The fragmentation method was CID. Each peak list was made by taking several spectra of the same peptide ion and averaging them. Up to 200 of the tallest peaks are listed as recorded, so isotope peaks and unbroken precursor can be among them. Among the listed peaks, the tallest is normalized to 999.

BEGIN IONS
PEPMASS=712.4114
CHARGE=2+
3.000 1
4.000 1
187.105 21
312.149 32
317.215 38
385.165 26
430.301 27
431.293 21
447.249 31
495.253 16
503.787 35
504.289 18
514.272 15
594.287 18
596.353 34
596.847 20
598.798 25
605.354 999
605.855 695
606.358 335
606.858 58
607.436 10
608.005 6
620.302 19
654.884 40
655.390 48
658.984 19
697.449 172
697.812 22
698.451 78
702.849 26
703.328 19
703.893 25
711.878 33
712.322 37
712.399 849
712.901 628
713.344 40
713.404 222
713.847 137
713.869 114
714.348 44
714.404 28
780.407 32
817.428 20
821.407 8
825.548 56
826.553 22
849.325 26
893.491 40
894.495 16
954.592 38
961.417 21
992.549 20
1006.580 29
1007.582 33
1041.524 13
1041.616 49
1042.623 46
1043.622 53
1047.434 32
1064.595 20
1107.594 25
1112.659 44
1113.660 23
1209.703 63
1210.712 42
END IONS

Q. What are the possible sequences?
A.
#1 DVPASEKPGLLLGK | high

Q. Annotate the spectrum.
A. 317.22 y3, 430.30 y4, 697.45 y7, 825.55 y8, 954.59 y9, 1041.62 y10, 1112.66 y11, 1209.70 y12, 605.35 y12^2+, 654.88 y13^2+, 312.15 b3, 1107.59 b11, 596.35 y12-18^2+, 596.85 y12-17^2+, 187.11 a2, 703.89 precursor-17^2+, 712.40 precursor^2+, 385.17 int. PASE, 605.86 y12^2+ isotope, 606.36 y12^2+ 2nd isotope, 606.86 y12^2+ 3rd isotope, 655.39 y13^2+ isotope, 698.45 y7 isotope, 712.90 precursor^2+ isotope, 713.40 precursor^2+ 2nd isotope, 826.55 y8 isotope, 1042.62 y10 isotope, 1043.62 y10 2nd isotope, 1113.66 y11 isotope, 1210.71 y12 isotope

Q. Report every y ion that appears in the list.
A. y3, y4, y7, y8, y9, y10, y11, y12 and y13.

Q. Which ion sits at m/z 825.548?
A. The annotation at m/z 825.548 is y8, which stands for the last 8 residues (KPGLLLGK), charge 1+.